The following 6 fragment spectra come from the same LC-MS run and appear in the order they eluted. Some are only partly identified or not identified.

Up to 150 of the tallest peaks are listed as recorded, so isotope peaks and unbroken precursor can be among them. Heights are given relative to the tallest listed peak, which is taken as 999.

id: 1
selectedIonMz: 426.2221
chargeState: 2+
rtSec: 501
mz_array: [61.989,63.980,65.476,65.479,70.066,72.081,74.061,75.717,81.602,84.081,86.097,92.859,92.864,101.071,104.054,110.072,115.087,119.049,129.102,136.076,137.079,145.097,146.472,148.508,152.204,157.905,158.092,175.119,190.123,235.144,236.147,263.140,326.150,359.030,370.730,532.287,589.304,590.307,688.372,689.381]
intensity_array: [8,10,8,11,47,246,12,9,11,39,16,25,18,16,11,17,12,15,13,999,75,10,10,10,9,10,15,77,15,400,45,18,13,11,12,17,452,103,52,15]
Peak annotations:
  175.119 y1
  532.287 y4
  589.304 y5
  688.372 y6
  263.140 b2
  158.092 y1-NH3
  235.144 a2
  72.081 imm(V)
  74.061 imm(T)
  101.071 imm(Q)
  136.076 imm(Y)
  137.079 imm(Y) M+1
  236.147 a2 M+1
  590.307 y5 M+1
  689.381 y6 M+1
Peptide call: YVGQTQR - 0.65

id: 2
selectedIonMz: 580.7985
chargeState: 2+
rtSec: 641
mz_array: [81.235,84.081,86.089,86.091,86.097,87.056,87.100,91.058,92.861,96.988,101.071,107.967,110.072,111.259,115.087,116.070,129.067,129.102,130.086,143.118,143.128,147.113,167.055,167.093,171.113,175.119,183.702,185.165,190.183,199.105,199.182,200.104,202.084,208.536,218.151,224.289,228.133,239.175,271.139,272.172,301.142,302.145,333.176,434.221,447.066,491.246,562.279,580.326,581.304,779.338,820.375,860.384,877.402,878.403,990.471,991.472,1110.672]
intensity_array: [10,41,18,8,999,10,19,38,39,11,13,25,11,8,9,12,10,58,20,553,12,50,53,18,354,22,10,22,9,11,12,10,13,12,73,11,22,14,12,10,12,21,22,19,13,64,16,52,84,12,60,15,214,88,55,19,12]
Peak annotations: nothing assigned
Peptide call: no reliable match

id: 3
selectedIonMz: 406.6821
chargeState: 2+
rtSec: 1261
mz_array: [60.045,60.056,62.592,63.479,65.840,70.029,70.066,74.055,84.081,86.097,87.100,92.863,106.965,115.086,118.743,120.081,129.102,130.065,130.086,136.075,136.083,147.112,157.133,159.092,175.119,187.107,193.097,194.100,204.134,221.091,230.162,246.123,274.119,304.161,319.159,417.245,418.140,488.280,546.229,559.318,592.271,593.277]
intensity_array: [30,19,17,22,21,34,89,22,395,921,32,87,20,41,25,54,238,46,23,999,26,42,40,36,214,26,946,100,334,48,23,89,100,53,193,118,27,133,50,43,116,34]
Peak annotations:
  147.112 y1
  204.134 y2
  319.159 y3
  592.271 y5
  221.091 b2
  129.102 y1-H2O
  130.086 y1-NH3
  187.107 y2-NH3
  193.097 a2
  246.123 internal SW-CO
  274.119 internal SW
  60.045 imm(S)
  84.081 imm(K-NH3)
  136.075 imm(Y)
  159.092 imm(W)
  194.100 a2 M+1
  593.277 y5 M+1
Peptide call: GYSWDGK - 0.40

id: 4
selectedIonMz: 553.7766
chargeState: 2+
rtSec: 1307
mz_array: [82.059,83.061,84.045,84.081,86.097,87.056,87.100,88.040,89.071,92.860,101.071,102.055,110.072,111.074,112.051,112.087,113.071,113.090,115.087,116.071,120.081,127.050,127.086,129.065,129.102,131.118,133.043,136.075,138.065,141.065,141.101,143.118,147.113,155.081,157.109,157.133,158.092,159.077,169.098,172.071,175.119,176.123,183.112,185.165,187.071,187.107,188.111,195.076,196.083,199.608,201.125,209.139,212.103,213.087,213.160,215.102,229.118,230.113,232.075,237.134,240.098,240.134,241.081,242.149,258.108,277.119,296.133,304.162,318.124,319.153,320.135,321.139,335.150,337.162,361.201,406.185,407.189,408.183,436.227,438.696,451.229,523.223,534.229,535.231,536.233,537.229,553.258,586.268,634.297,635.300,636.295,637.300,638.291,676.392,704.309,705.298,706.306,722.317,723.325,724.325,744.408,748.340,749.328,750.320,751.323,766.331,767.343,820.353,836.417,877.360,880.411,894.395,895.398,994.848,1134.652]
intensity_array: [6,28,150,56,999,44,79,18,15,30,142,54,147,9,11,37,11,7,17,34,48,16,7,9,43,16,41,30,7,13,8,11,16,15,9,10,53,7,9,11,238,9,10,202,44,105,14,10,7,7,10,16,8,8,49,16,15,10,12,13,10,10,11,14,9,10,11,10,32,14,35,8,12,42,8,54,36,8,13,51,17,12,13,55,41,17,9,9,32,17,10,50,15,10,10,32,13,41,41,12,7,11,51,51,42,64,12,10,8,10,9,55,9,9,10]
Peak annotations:
  175.119 y1
  304.162 y2
  451.229 y3
  637.300 y5
  319.153 y5^2
  766.331 y6
  894.395 y7
  213.160 b2
  157.109 y1-H2O
  158.092 y1-NH3
  877.360 y7-NH3
  438.696 y7-H2O^2
  185.165 a2
  159.077 internal EG-CO
  187.071 internal EG
  230.113 internal QE-CO
  240.098 internal QE-H2O
  242.149 internal LQ
  258.108 internal QE
  277.119 internal EF
  84.045 imm(E-H2O)
  86.097 imm(L/I)
  101.071 imm(Q)
  102.055 imm(E)
  112.087 imm(R-NH3)
  120.081 imm(F)
  87.100 imm(L/I) M+1
  113.090 imm(R-NH3) M+1
  176.123 y1 M+1
  895.398 y7 M+1
Peptide call: VLQEGEFER - 0.75

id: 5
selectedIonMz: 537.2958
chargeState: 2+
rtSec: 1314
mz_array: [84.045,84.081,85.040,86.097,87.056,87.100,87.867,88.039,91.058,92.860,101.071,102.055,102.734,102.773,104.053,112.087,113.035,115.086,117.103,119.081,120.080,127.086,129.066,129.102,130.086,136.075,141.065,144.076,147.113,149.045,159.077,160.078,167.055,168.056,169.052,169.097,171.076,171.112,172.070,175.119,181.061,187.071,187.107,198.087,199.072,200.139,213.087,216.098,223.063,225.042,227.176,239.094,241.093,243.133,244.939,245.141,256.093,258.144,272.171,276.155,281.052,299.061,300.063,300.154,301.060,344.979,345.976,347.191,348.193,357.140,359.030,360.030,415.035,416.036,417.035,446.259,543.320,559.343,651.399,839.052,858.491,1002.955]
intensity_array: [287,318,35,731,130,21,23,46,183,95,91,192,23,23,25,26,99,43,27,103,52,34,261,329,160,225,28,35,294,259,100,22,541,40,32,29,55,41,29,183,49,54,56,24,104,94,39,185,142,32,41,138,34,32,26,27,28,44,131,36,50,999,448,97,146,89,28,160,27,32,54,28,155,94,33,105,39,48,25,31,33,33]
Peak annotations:
  147.113 y1
  276.155 y2
  347.191 y3
  446.259 y4
  559.343 y5
  858.491 y8
  216.098 b2
  129.102 y1-H2O
  130.086 y1-NH3
  258.144 y2-H2O
  198.087 b2-H2O
  199.072 b2-NH3
  256.093 b3-NH3
  300.154 internal GEL
  84.045 imm(E-H2O)
  84.081 imm(K-NH3)
  86.097 imm(L/I)
  87.056 imm(N)
  102.055 imm(E)
  87.100 imm(L/I) M+1
  348.193 y3 M+1
Peptide call: TNGELLVAEK - 0.95

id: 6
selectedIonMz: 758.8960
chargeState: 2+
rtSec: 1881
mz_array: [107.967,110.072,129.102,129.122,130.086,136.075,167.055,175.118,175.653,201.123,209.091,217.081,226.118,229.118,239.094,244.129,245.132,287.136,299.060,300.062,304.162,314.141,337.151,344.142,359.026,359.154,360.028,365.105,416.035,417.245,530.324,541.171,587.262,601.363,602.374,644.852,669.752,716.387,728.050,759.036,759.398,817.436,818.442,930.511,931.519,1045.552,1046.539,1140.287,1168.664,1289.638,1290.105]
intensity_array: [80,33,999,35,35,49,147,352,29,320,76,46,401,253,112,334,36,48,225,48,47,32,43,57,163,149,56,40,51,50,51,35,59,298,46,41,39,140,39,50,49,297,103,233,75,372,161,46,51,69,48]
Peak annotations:
  175.118 y1
  304.162 y2
  716.387 y6
  817.436 y7
  930.511 y8
  1045.552 y9
  644.852 y11^2
  229.118 b2
  344.142 b3
  587.262 b5
  287.136 y2-NH3
  201.123 a2
  359.154 internal DKD
  818.442 y7 M+1
  931.519 y8 M+1
Peptide call: VEDKDLTEALVER - 0.98

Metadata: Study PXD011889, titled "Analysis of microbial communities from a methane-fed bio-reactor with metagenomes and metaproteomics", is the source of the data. Urea lysis with sonication, reduction/alkylation, two-step trypsin digestion, high-pH reverse-phase fractionation pooled into four fractions; nanoLC (EASY-nLC 1000) C18 gradient, NSI, Q Exactive Plus data-dependent MS/MS (top 20). Recorded for this sample: organism: bioreactor microbial community (Methylocystis, Pseudoxanthomonas, Meiothermus); treatment: methane with selenate as electron acceptor. The protease here was trypsin. MS2 spectra: HCD, acquired on Q Exactive Plus.